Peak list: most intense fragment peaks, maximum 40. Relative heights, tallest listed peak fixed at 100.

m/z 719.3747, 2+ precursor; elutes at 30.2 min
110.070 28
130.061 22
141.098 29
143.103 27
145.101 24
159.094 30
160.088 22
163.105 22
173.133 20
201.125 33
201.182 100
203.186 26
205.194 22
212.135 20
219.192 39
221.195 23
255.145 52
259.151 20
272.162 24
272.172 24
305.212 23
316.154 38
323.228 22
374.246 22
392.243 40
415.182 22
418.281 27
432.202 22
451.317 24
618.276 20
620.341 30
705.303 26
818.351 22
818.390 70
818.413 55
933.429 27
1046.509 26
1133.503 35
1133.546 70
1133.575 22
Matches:
1) (itraq8)-SLDLSWC(cam)PR, probability 0.99
PTMs: an iTRAQ 8-plex tag on the N-terminus and carbamidomethylation on C7
Theoretical neutral mass: 1436.7389 Da
Error: -2.8 ppm
Matched intensity: 31%
Cleavages seen: 7 of 8
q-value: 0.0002
From protein: F-box/LRR-repeat protein 16 (Fbxl16, Q5MJ12)
Position in protein: 350-358
Precursor neutral mass: 1436.735 Da
Residues whose order the peaks leave open: P8-R9
Assigned peaks:
272.172 y2 +PR
432.202 y3 +C(cam)
618.276 y4 +W
705.303 y5 +S
818.390 y6 +L
933.429 y7 +D
1046.509 y8 +L
392.243 b1 +(itraq8)-S
255.145 y2-17
415.182 y3-17
159.094 immonium W
305.212 tag ion

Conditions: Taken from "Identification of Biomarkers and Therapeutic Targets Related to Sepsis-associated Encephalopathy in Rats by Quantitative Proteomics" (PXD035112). The sample comes from Rattus norvegicus. Recorded for this sample: strain: Sprague-Dawley; material: whole brain tissue; time: 24 h after surgery; mixed groups: cecal ligation and puncture sepsis and sham surgery. The digesting enzyme was trypsin. Acquired on TripleTOF 5600.